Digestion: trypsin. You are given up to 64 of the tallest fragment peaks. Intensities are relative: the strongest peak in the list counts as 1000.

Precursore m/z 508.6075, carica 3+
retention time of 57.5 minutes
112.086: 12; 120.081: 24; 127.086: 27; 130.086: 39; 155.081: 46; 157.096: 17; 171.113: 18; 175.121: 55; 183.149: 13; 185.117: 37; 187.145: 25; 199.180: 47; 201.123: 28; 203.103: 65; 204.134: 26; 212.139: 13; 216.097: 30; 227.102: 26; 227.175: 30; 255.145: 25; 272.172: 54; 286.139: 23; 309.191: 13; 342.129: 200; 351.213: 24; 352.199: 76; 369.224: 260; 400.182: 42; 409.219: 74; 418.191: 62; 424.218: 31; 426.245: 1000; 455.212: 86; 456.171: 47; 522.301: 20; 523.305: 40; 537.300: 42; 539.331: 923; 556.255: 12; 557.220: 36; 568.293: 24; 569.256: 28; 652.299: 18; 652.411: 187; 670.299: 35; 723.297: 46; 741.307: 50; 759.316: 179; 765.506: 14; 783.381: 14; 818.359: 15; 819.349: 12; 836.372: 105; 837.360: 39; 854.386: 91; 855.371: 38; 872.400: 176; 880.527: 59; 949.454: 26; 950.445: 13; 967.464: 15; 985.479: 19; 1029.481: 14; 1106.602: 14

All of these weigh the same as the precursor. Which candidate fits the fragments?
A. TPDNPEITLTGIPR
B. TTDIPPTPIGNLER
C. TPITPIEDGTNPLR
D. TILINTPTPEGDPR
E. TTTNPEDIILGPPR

Candidate E. Series b and y, matched ions: 2 for A, 2 for B, 1 for C, 2 for D and 14 for E.

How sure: secure, 99%
Fragment assignments: 426.245 = y4; 539.331 = y5; 369.224 = y3; 342.129 = internal-PED; 652.411 = y6; 759.316 = b7; 872.400 = b8; 854.386 = b8-H2O; 455.212 = internal-PEDI; 352.199 = y3-NH3; 409.219 = y4-NH3; 203.103 = b2; 418.191 = b4; 880.527 = y8; 175.121 = y1; 272.172 = y2; 741.307 = b7-H2O; 199.180 = internal-II-CO; 456.171 = internal-NPED; 155.081 = internal-GP; 400.182 = b4-H2O; 855.371 = b8-NH3; 185.117 = y3(2+); 227.175 = internal-II; 216.097 = internal-TN; 127.086 = internal-GP-CO; 227.102 = internal-PE; 255.145 = y2-NH3; 351.213 = y3-H2O; 286.139 = b3-H2O; 522.301 = y5-NH3; 985.479 = b9; 171.113 = internal-LG; 967.464 = b9-H2O; 765.506 = y7; 112.086 = imm. R-NH3